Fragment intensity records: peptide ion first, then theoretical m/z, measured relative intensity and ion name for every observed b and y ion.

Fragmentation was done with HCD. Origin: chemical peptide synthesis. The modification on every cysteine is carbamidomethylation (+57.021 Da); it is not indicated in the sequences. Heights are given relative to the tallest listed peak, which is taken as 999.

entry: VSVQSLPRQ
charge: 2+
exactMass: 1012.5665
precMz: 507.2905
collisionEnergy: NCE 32
mz_array: [147.076, 187.108, 286.176, 303.178, 364.706, 400.230, 414.235, 414.240, 501.267, 513.314, 600.346, 614.351, 728.405, 827.473, 914.505]
intensity_array: [27, 245, 14, 22, 65, 501, 48, 48, 12, 180, 999, 4, 789, 242, 266]
assignment: ["y1", "b2", "b3", "y2", "y6(2+)", "y3", "b4", "y7(2+)", "b5", "y4", "y5", "b6", "y6", "y7", "y8"]

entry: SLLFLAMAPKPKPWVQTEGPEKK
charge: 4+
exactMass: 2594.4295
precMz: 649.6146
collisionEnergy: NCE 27
mz_array: [147.113, 201.123, 275.208, 314.207, 461.276, 558.325, 583.661, 607.340, 649.841, 651.021, 674.700, 687.367, 712.394, 761.417, 762.414, 776.438, 788.415, 799.112, 836.806, 874.988, 910.507, 916.473, 976.027, 1011.546, 1068.088]
intensity_array: [33, 375, 39, 120, 22, 24, 15, 19, 212, 39, 124, 17, 310, 618, 276, 12, 26, 999, 15, 129, 42, 29, 38, 36, 22]
assignment: ["y1", "b2", "y2", "b3", "b4", "y5", "y15(3+)", "y16(3+)", "y11(2+)", "y17(3+)", "y18(3+)", "y6", "y19(3+)", "y20(3+)", "y13(2+)", "b7", "y7", "y21(3+)", "y22(3+)", "y15(2+)", "y16(2+)", "y8", "y17(2+)", "y18(2+)", "y19(2+)"]

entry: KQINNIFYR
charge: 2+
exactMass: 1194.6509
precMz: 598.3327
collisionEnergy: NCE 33
mz_array: [175.119, 257.161, 338.182, 370.245, 484.288, 485.251, 534.285, 598.331, 598.335, 711.415, 712.378, 826.421, 858.483, 939.505, 1067.563]
intensity_array: [116, 80, 72, 63, 12, 150, 13, 660, 660, 15, 151, 525, 11, 999, 689]
assignment: ["y1", "b2", "y2", "b3", "b4", "y3", "y8(2+)", "b5", "y4", "b6", "y5", "y6", "b7", "y7", "y8"]

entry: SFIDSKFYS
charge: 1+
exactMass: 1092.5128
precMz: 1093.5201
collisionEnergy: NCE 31
mz_array: [235.108, 348.192, 463.219, 544.277, 550.251, 631.309, 678.346, 825.414, 988.477]
intensity_array: [999, 285, 356, 215, 245, 161, 204, 972, 198]
assignment: ["b2", "b3", "b4", "y4", "b5", "y5", "b6", "b7", "b8"]

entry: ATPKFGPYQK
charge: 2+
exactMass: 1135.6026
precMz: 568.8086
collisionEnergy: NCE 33
mz_array: [147.113, 173.092, 270.145, 275.171, 398.240, 434.240, 438.235, 482.766, 533.290, 535.287, 545.308, 592.309, 602.330, 739.377, 862.446, 867.472, 964.525, 990.504]
intensity_array: [246, 192, 5, 121, 8, 175, 54, 999, 77, 210, 34, 458, 24, 960, 29, 311, 513, 13]
assignment: ["y1", "b2", "b3", "y2", "b4", "y7(2+)", "y3", "y8(2+)", "y9(2+)", "y4", "b5", "y5", "b6", "y6", "b8", "y7", "y8", "b9"]

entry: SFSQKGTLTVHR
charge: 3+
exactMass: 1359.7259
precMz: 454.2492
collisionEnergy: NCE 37
mz_array: [156.593, 175.119, 206.127, 235.108, 256.651, 312.178, 322.140, 392.227, 411.246, 450.198, 456.275, 512.294, 563.820, 625.378, 635.315, 726.426, 736.362, 783.447, 849.446, 911.542]
intensity_array: [71, 572, 52, 214, 49, 521, 17, 13, 475, 10, 248, 906, 103, 288, 32, 184, 66, 999, 12, 363]
assignment: ["y2(2+)", "y1", "y3(2+)", "b2", "y4(2+)", "y2", "b3", "y7(2+)", "y3", "b4", "y8(2+)", "y4", "y10(2+)", "y5", "b6", "y6", "b7", "y7", "b8", "y8"]

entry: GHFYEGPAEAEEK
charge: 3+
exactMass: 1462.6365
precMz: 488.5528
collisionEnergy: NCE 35
mz_array: [147.113, 195.088, 203.103, 276.155, 342.156, 387.187, 394.672, 405.198, 430.190, 476.235, 480.219, 505.219, 605.278, 634.262, 635.285, 676.315, 691.283, 773.368, 830.389, 859.373]
intensity_array: [489, 624, 31, 442, 746, 762, 47, 164, 36, 570, 30, 286, 655, 107, 47, 904, 999, 200, 90, 59]
assignment: ["y1", "b2", "y3(2+)", "y2", "b3", "y7(2+)", "b7(2+)", "y3", "b8(2+)", "y4", "y9(2+)", "b4", "y5", "b5", "y11(2+)", "y6", "b6", "y7", "y8", "b8"]

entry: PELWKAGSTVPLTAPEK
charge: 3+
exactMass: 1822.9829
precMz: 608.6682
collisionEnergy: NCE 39
mz_array: [147.113, 227.103, 276.155, 340.187, 373.208, 378.219, 391.713, 444.245, 478.277, 526.266, 545.293, 640.356, 658.377, 725.398, 726.398, 755.430, 782.420, 869.452, 970.499, 1170.636]
intensity_array: [582, 755, 60, 317, 999, 101, 52, 243, 39, 115, 284, 49, 250, 76, 53, 331, 54, 45, 102, 36]
assignment: ["y1", "b2", "y2", "b3", "y3", "y7(2+)", "b7(2+)", "y4", "y9(2+)", "b4", "y5", "b12(2+)", "y6", "b6", "b14(2+)", "y7", "b7", "b8", "b9", "y12"]

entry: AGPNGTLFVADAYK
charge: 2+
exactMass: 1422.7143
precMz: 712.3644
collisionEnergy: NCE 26
mz_array: [129.066, 147.113, 226.119, 310.176, 340.162, 381.213, 397.183, 496.240, 498.231, 567.277, 611.315, 648.335, 666.346, 676.846, 758.383, 813.414, 857.452, 926.498, 928.489, 1027.546, 1043.516, 1084.567, 1114.553, 1198.610, 1277.616, 1295.663]
intensity_array: [13, 53, 22, 70, 61, 109, 31, 93, 37, 178, 34, 999, 194, 198, 22, 414, 27, 352, 6, 169, 13, 305, 13, 125, 10, 11]
assignment: ["b2", "y1", "b3", "y2", "b4", "y3", "b5", "y4", "b6", "y5", "b7", "y12(2+)", "y6", "y13(2+)", "b8", "y7", "b9", "y8", "b10", "y9", "b11", "y10", "b12", "y11", "b13", "y12"]

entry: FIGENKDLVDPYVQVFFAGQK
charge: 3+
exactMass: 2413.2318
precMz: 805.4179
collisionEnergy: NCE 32
mz_array: [147.113, 261.160, 332.193, 403.230, 447.224, 550.298, 697.367, 796.435, 804.389, 805.932, 917.473, 924.494, 1016.541, 1023.562, 1077.547, 1131.568, 1283.678, 1391.684]
intensity_array: [302, 316, 476, 528, 88, 565, 999, 753, 145, 626, 292, 969, 412, 519, 119, 712, 260, 165]
assignment: ["y1", "b2", "y3", "y4", "b4", "y5", "y6", "y7", "b7", "y14(2+)", "b8", "y8", "b9", "y9", "y19(2+)", "b10", "y11", "b12"]

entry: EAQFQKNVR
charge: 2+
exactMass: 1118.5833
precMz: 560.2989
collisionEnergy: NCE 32
mz_array: [175.119, 201.087, 274.187, 329.146, 388.230, 396.230, 460.259, 495.778, 516.325, 644.384, 791.452, 919.511]
intensity_array: [315, 34, 126, 181, 331, 155, 202, 293, 524, 724, 999, 285]
assignment: ["y1", "b2", "y2", "b3", "y3", "y6(2+)", "y7(2+)", "y8(2+)", "y4", "y5", "y6", "y7"]

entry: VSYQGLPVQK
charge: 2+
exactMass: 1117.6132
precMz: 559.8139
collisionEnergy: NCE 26
mz_array: [147.113, 187.108, 275.171, 350.171, 374.240, 385.232, 466.764, 471.293, 478.230, 510.280, 535.251, 584.377, 641.398, 648.335, 745.388, 769.457, 844.456, 932.520, 972.515, 1019.552]
intensity_array: [81, 176, 81, 29, 25, 80, 408, 718, 73, 53, 32, 90, 999, 76, 13, 359, 13, 315, 25, 286]
assignment: ["y1", "b2", "y2", "b3", "y3", "y7(2+)", "y8(2+)", "y4", "b4", "y9(2+)", "b5", "y5", "y6", "b6", "b7", "y7", "b8", "y8", "b9", "y9"]